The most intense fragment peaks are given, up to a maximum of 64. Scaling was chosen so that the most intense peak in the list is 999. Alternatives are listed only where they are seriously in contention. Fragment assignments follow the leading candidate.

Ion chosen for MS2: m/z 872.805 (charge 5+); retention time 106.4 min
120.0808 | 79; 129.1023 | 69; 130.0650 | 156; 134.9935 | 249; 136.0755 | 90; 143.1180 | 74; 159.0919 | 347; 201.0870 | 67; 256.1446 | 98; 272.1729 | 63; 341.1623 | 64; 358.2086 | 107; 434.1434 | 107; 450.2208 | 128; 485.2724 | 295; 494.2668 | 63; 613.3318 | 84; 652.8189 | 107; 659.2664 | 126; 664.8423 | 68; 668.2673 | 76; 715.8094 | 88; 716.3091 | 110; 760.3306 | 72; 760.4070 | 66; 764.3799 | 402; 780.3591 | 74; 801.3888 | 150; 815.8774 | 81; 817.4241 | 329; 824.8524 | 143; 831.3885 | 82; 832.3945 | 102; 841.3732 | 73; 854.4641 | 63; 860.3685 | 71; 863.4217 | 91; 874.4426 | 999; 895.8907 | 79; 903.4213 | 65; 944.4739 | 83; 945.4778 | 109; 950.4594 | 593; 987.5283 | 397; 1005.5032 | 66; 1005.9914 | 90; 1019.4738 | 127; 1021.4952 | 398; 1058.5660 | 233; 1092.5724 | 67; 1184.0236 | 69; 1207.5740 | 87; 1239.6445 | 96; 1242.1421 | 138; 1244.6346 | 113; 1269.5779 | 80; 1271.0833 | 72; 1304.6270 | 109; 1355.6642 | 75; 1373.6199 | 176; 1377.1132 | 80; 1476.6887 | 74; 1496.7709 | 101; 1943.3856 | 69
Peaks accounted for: 450.2208 is y4; 764.3799 is y7; 950.4594 is y8; 1021.4952 is y9; 1207.5740 is y10; 1304.6270 is y11; 652.8189 is y11²⁺; 1355.6642 is y25²⁺; 668.2673 is b11²⁺; 760.3306 is b13²⁺; 824.8524 is b14²⁺; 860.3685 is b15²⁺; 895.8907 is b16²⁺; 1269.5779 is b23²⁺; 129.1023 is y1-H2O; 159.0919 is y3-H2O²⁺; 659.2664 is b11-H2O²⁺; 715.8094 is b12-H2O²⁺; 1377.1132 is b25-NH3²⁺; 341.1623 is int GPW; 120.0808 is imm. F; 136.0755 is imm. Y; 716.3091 is b12-H2O²⁺ iso1
Best candidate: [+42.0106]-NKHM[+15.9949]NADTDYSIAEAAFNKGETAMTINGPWAWSNIDTSK at M+2
Conf.: about even, 50%
Competing matches: NK[+42.0106]HM[+15.9949]NADTDYSIAEAAFNKGETAMTINGPWAWSNIDTSK at M+2 [less likely, 35%]; NK[+42.0106]HM[+15.9949]NADTDYSIAEAAFNKGETAMTIN[+0.9840]GPWAWSNIDTSK at M+1 [less likely, 5%]
Organism: Escherichia coli | Observed mass: 4358.989 Da (M+2 peak)

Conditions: Organism(s): Homo sapiens. The sample: material: recombinant DNMT3A1 (1-427) in complex with H3Kc36me2 nucleosomes; treatment: EDC/sulfo-NHS cross-linking; extract: gel bands above DNMT3A1 1-427, tryptic digest. Proteins were cut into peptides with trypsin. Which instrument? Orbitrap Fusion Lumos.